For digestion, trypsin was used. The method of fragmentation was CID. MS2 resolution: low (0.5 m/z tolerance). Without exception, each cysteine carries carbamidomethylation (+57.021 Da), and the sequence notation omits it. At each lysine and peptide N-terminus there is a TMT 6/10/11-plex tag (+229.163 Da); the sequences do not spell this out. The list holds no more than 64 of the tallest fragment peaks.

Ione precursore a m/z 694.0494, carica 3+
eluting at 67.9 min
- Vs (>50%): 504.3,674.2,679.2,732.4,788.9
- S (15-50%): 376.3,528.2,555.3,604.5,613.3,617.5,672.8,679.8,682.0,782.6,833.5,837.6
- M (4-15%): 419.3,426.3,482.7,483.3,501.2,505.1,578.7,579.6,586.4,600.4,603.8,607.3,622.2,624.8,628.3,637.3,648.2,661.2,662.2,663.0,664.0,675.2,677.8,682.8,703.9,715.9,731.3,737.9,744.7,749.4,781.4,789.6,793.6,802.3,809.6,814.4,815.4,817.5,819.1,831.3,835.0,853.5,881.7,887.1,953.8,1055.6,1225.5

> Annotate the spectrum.
mz,ion
376.3,y1
504.3,y2
617.5,y3
674.2,y4
837.6,y5
419.3,y5^2
426.3,b2
586.4,b3
782.6,b5
1055.6,b7
528.2,b7^2
578.7,b8^2
703.9,b10^2
732.4,b11^2
788.9,b12^2
600.4,y3-NH3
819.1,y12-H2O^2
505.1,y2+i
675.2,y4+i

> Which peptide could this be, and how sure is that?
PVCPVCLTSYGIQK [firm]

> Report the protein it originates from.
E3 ubiquitin-protein ligase DTX3L (Dtx3l, Q3UIR3, Mus musculus), residues 602 to 615.

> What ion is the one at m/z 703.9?
It is b10^2 at m/z 703.9: the first 10 residues (PVCPVCLTSY), charge 2+.